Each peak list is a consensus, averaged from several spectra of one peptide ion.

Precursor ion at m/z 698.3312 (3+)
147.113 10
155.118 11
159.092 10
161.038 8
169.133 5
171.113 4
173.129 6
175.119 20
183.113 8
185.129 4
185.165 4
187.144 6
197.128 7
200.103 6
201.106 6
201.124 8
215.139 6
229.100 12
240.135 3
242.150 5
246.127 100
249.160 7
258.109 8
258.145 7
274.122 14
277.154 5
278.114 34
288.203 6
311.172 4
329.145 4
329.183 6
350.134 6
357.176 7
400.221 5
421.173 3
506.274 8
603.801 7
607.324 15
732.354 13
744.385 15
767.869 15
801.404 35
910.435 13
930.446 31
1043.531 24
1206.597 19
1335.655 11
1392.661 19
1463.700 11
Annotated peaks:
ion	m/z
y1 +R	175.119
y2 +I	288.203
y4 +SM	506.274
y5 +T	607.324
y6 +H	744.385
y7 +G	801.404
y8 +E	930.446
y9 +L	1043.531
y10 +Y	1206.597
y10++	603.801
y12 +GE	1392.661
y13 +A	1463.700
y13++	732.354
y14++ +A	767.869
y17++ +N(deam)GL	910.435
b2 +C(cam)L	274.122
a2	246.127
GL internal	171.113
LA internal	185.129
AAG internal	200.103
GLA internal	242.150
YL-CO internal	249.160
AGE internal	258.109
YL internal	277.154
AAGE internal	329.145
GEY internal	350.134
N(deam)GLA internal	357.176
AGEY internal	421.173
Peptide: C(cam)LN(deam)GLAAGEYLEGHTSMIR
Confidence: 0.99
Modified residues: carbamidomethylation on C1 and deamidation on N3
Formula: C88H141N25O30S2
Calculated mass: 2091.9718 Da
Intensity explained: 70%
Cleavages seen: 13 of 18
Taxon: Escherichia coli
Order not fixed by the main ion series: C1-L2, N3-L5, G8-E9, S16-M17

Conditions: Sampled organism(s): Escherichia coli. Fragment ions were generated by HCD.